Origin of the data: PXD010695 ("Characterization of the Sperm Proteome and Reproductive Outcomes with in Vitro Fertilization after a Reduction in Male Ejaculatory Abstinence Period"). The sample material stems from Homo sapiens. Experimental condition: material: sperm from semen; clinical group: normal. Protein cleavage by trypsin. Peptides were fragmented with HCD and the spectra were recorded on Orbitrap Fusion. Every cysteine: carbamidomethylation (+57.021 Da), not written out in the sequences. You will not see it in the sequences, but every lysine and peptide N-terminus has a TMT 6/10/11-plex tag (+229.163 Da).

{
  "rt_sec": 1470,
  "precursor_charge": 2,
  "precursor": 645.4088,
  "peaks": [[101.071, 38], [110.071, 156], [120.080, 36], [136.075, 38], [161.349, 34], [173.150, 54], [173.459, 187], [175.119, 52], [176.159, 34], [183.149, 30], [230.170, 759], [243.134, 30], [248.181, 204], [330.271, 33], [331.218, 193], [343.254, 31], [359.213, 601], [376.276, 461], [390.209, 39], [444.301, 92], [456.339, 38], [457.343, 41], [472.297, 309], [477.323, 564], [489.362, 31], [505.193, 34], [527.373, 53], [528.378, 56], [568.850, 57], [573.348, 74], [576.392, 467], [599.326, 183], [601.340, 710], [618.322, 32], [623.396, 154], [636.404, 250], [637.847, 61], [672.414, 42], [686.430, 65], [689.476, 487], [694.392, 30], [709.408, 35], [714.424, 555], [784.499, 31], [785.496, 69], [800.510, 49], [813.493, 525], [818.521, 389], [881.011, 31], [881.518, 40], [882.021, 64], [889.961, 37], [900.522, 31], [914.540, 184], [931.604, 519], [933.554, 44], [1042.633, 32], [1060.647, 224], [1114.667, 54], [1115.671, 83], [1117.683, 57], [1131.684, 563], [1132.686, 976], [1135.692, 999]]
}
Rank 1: ELELVTK (confident, 99%)
Elemental formula: C53[13C]8H106N10[15N]2O17
Monoisotopic mass: 1288.8008 Da
Precursor error: +1.7 ppm
Intensity explained: 59%
Cleavages seen: 6 of 6
Source protein: Beta-hexosaminidase subunit alpha (HEXA, P06865)
Residues: 403-409
Taxon: Homo sapiens
Residues whose order the peaks leave open: none
Assignments: 230.170 -> tag ion, 243.134 -> internal LE, 331.218 -> a1, 359.213 -> b1, 376.276 -> y1, 444.301 -> a2, 472.297 -> b2, 477.323 -> y2, 573.348 -> a3, 576.392 -> y3, 601.340 -> b3, 636.404 -> precursor-H2O++, 686.430 -> a4, 689.476 -> y4, 714.424 -> b4, 800.510 -> y5-H2O, 813.493 -> b5, 818.521 -> y5, 914.540 -> b6, 931.604 -> y6
Likely also present: TLLDIDNTR (2+), giving 175.119 -> y1, 390.209 -> y3, 618.322 -> y5, 672.414 -> b4, 785.496 -> b5, 900.522 -> b6